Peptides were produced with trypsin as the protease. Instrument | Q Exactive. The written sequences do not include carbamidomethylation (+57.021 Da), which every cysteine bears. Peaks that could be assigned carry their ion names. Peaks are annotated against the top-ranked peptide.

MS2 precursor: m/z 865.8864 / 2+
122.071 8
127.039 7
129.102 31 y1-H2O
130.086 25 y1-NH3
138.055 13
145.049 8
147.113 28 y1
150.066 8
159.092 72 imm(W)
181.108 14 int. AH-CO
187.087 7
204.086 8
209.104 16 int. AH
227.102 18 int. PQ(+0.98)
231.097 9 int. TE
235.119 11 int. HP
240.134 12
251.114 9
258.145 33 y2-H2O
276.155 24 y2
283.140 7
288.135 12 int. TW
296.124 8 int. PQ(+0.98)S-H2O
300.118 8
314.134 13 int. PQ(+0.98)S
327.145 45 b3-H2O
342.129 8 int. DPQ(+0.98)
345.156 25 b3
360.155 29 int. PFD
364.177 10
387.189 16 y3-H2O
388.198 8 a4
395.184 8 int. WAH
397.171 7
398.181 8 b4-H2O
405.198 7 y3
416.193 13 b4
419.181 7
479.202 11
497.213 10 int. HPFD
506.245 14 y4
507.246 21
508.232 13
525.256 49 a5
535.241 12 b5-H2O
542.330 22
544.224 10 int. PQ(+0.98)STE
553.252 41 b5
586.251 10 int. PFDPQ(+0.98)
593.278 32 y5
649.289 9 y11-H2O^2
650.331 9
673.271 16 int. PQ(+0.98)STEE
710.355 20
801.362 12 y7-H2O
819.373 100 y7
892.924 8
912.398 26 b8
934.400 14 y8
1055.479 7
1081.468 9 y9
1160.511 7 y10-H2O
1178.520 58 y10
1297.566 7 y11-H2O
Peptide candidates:
1. GTWAHPFDPQ(+0.98)STEEK [98%]
Molecular formula: C77H107N19O27
Error: -0.1 ppm
Matched intensity: 80%
Bond coverage: 11 of 14
Measured neutral mass: 1729.758 Da
Order not shown by the fragments: G1-W3, P9-Q10